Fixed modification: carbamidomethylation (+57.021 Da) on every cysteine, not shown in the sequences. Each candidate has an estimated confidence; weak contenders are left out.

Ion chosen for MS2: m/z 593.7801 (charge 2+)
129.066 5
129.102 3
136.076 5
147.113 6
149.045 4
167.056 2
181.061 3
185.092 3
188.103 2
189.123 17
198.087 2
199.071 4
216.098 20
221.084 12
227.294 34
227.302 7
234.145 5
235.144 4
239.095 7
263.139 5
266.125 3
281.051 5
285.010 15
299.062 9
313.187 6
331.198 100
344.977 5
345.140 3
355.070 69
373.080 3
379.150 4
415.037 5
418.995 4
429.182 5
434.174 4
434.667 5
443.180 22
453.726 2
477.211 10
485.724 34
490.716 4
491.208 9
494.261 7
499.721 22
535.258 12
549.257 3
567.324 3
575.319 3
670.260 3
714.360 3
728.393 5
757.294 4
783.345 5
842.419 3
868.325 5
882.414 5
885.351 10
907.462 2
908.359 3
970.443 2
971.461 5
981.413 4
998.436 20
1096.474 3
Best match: TNEQM[+15.9949]HQLVA (99%)
PTMs: oxidation on M5
Error: +0.7 ppm
Share of listed intensity explained: 30%
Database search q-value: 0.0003
Protein's organism: Homo sapiens
Observed mass: 1185.546 Da
Peptide ends: one end was not made by the enzyme
Residues whose order the peaks leave open: T1-N2
Peak annotations: y2 at 189.12, y5 at 567.32, y6 at 714.36, y7 at 842.42, y8 at 971.46, b2 at 216.10, b3 at 345.14, b6 at 757.29, b6(2+) at 379.15, b7 at 885.35, b7(2+) at 443.18, b8 at 998.44, b8(2+) at 499.72, b9(2+) at 549.26, y8-CH4SO at 907.46, b2-H2O at 198.09, b2-NH3 at 199.07, b7-NH3 at 868.33, b7-H2O(2+) at 434.17, b7-NH3(2+) at 434.67, b8-NH3 at 981.41, b8-H2O(2+) at 490.72, b8-NH3(2+) at 491.21, a2 at 188.10, a8 at 970.44

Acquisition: The sample originates from Homo sapiens. Enzyme used for proteolysis: trypsin. Mass spectrometer: Orbitrap Exploris 480. Fragmentation method: HCD.